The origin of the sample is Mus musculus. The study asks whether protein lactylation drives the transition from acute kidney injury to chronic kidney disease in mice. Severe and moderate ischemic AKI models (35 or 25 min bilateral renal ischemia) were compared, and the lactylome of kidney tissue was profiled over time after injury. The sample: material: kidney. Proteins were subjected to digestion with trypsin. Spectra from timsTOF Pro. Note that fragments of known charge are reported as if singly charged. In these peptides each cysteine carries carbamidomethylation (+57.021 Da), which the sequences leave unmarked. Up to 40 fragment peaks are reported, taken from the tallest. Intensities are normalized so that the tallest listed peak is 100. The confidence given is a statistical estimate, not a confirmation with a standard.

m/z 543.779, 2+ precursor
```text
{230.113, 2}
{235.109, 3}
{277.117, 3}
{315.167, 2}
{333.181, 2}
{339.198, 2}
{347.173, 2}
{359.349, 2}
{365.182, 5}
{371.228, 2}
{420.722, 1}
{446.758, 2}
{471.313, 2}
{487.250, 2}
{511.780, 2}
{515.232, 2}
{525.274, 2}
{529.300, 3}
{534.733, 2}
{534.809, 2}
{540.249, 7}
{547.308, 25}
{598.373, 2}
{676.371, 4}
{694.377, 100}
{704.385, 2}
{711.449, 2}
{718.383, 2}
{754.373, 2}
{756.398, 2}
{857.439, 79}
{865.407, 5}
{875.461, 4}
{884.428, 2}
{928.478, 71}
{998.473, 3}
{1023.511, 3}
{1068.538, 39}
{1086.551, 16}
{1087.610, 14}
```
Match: GTAYFK[hydroxyisobutyryl]EGK
Probability correct: 0.90
Source protein: Peptidyl-prolyl cis-trans isomerase FKBP4 (Fkbp4, P30416); Position in protein: 277-285; Observed mass: 1085.543 Da; Residues the ladder does not order: G1-T2, E7-K9
Fragment matches:
```text
{230.113, 2} [b3]
{235.109, 3} [internal AY]
{277.117, 3} [unknown]
{315.167, 2} [y3-H2O]
{333.181, 2} [y3]
{339.198, 2} [unknown]
{347.173, 2} [unknown]
{359.349, 2} [unknown]
{365.182, 5} [unknown]
{371.228, 2} [unknown]
{420.722, 1} [unknown]
{446.758, 2} [unknown]
{471.313, 2} [unknown]
{487.250, 2} [unknown]
{511.780, 2} [unknown]
{515.232, 2} [unknown]
{525.274, 2} [internal YFK[hydroxyisobutyryl]]
{529.300, 3} [y4-H2O]
{534.733, 2} [unknown]
{534.809, 2} [unknown]
{540.249, 7} [b5]
{547.308, 25} [y4]
{598.373, 2} [unknown]
{676.371, 4} [y5-H2O]
{694.377, 100} [y5]
{704.385, 2} [unknown]
{711.449, 2} [unknown]
{718.383, 2} [unknown]
{754.373, 2} [b6]
{756.398, 2} [unknown]
{857.439, 79} [y6]
{865.407, 5} [b7-H2O]
{875.461, 4} [unknown]
{884.428, 2} [unknown]
{928.478, 71} [y7]
{998.473, 3} [unknown]
{1023.511, 3} [unknown]
{1068.538, 39} [unknown]
{1086.551, 16} [precursor]
{1087.610, 14} [unknown]
```